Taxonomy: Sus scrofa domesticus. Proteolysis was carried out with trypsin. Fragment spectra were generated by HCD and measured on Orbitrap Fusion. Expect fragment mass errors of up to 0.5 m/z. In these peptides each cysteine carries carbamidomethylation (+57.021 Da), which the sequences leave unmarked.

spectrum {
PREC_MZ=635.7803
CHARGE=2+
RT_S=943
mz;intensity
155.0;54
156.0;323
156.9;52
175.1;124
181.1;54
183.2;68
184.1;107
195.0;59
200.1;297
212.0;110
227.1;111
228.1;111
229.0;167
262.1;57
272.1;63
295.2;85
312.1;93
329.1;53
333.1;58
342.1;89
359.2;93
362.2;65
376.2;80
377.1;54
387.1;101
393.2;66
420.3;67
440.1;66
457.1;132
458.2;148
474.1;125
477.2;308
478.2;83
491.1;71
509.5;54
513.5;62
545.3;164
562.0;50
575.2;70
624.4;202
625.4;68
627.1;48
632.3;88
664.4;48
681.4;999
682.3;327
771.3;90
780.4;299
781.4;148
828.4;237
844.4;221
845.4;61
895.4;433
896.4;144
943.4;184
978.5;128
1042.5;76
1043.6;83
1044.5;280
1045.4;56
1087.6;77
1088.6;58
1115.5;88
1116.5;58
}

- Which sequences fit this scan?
  NNM[Oxidation]DVGFGSGTR
Match confidence: 99%
Next best: none in contention

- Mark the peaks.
  681.4 -> y7 | 895.4 -> y9 | 682.3 -> y7 iso1 | 477.2 -> y5 | 780.4 -> y8 | 624.4 -> y6 | 229.0 -> b2 | 781.4 -> y8 iso1 | 896.4 -> y9 iso1 | 474.1 -> b4-NH3 | 175.1 -> y1 | 212.0 -> b2-NH3 | 359.2 -> b3-NH3 | 478.2 -> y5 iso1 | 376.2 -> b3 | 1042.5 -> y10 | 491.1 -> b4 | 625.4 -> y6 iso1 | 420.3 -> y4 | 333.1 -> y3 | 664.4 -> y7-NH3

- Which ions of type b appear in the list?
  b2, b3 and b4.